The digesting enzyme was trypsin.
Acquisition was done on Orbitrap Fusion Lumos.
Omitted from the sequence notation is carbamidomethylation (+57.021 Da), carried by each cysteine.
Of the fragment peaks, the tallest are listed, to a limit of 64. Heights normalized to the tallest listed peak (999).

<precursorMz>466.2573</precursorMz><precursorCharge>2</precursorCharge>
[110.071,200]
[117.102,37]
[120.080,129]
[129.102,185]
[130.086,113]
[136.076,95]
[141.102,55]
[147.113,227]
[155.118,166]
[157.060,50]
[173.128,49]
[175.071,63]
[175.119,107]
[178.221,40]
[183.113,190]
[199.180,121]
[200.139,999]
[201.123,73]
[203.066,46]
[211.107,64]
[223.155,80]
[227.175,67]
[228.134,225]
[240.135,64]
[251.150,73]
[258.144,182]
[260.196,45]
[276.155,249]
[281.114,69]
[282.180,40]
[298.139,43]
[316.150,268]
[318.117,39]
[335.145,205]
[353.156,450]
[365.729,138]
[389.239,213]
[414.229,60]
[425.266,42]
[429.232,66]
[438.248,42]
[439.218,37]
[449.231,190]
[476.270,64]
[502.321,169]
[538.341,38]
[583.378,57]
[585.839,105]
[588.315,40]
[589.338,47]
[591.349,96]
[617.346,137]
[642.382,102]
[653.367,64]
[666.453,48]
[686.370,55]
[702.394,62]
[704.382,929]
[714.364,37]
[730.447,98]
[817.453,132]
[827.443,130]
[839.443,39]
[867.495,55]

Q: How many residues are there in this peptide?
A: It has 8 residues.

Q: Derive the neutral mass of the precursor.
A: Evaluating 2 × (m/z − 1.00728) gives 930.500 Da.

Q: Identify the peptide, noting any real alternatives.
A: {"NLSDLLEK": "99%"}

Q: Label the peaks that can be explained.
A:
129.102,y1-H2O
130.086,y1-NH3
147.113,y1
173.128,int. LS-CO
175.071,int. SD-CO
183.113,int. LS-H2O
199.180,int. LL-CO
200.139,a2
201.123,int. LS
203.066,int. SD
211.107,b2-NH3
227.175,int. LL
228.134,b2
258.144,y2-H2O
276.155,y2
298.139,b3-NH3
316.150,int. LSD
389.239,y3
429.232,int. LSDL
502.321,y4
617.346,y5
686.370,y6-H2O
704.382,y6

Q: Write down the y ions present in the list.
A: y1, y2, y3, y4, y5 and y6.

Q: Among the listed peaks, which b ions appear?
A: b2.

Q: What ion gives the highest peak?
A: m/z 200.139 is assigned as a2, that is, the first 2 residues (NL), charge 1+, minus CO.